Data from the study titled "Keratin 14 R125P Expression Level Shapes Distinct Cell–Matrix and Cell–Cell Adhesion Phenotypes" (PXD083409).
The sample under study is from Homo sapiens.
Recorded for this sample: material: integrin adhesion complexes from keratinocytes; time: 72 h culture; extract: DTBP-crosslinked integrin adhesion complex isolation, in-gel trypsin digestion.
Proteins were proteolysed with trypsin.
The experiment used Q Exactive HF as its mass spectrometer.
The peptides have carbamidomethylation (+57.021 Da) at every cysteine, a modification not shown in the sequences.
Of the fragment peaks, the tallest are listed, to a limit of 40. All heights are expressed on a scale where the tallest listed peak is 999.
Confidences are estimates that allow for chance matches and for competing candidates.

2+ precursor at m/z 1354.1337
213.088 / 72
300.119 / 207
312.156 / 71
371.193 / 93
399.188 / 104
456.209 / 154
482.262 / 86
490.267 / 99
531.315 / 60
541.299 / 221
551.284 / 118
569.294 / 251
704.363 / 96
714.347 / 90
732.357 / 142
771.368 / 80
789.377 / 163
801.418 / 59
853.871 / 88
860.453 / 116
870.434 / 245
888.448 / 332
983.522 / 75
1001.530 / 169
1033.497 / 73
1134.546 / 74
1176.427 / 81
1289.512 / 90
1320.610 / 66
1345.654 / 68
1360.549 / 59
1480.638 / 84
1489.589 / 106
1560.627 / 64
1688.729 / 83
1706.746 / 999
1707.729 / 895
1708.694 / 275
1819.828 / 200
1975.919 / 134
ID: SPDVGLYGVIPECGETYHSDLAEAK (confidence 99%)
Modifications: only the fixed ones
Molecular formula: C118H179N29O42S
Mass error: +1.7 ppm
Bonds covered: 14 of 24
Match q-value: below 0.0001
Species: Homo sapiens
Measured neutral mass: 2706.253 Da
Peaks accounted for:
mz,ion
213.088,internal-PD
300.119,b3
312.156,internal-PDV
371.193,a4
399.188,b4
456.209,b5
482.262,internal-PDVGL
531.315,y5
541.299,a6
551.284,b6-H2O
569.294,b6
704.363,a7
714.347,b7-H2O
732.357,b7
771.368,b8-H2O
789.377,b8
853.871,y15++
860.453,a9
870.434,y8
888.448,b9
983.522,b10-H2O
1001.530,b10
1033.497,y9
1134.546,y10
1320.610,y12
1480.638,y13
1688.729,y15-H2O
1706.746,y15
1819.828,y16
1975.919,y18